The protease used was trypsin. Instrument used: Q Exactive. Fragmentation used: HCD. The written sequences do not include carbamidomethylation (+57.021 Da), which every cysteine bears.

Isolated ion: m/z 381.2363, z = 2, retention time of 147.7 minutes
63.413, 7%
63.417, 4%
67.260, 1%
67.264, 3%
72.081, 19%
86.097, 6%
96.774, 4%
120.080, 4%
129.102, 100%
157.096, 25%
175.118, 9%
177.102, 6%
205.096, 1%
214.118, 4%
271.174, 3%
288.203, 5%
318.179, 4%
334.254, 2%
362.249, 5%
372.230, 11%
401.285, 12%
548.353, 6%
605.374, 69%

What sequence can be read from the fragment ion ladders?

Neutral mass 760.458 Da (precursor m/z 381.2363, 2+).

y fragments, read from the C-terminus, starting with one water and one proton (19.018):
y1 175.118: +156.100 = R
y2 288.203: +113.085 = L/I
y3 401.285: +113.082 = L/I
y4 548.353: +147.068 = F
y5 605.374: +57.021 = G
Interval from the last y ion to the full peptide (MH+): 156.09 = perhaps R, or G + V (order unknown)

Series: b; read from: N-terminus; start: a proton (1.007):
b 157.096: +156.089 = perhaps R, or G + V (order unknown)
b 214.118: +57.022 = G

Reading, N- to C-terminus: {156.089}GFLLR (unresolved stretches are given as masses). Each L may be isoleucine.

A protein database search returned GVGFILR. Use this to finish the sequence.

156.089: GV, 156.090 by calculation
Peptide mass: 760.460 Da (calculated).

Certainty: firm, 99%
Ion assignments: 72.081 (imm(V)); 86.097 (imm(L/I)); 120.080 (imm(F)); 129.102 (a2); 157.096 (b2); 175.118 (y1); 177.102 (int. GF-CO); 205.096 (int. GF); 214.118 (b3); 271.174 (y2-NH3); 288.203 (y2); 318.179 (int. GFI); 372.230 (precursor-H2O²⁺); 401.285 (y3); 548.353 (y4); 605.374 (y5)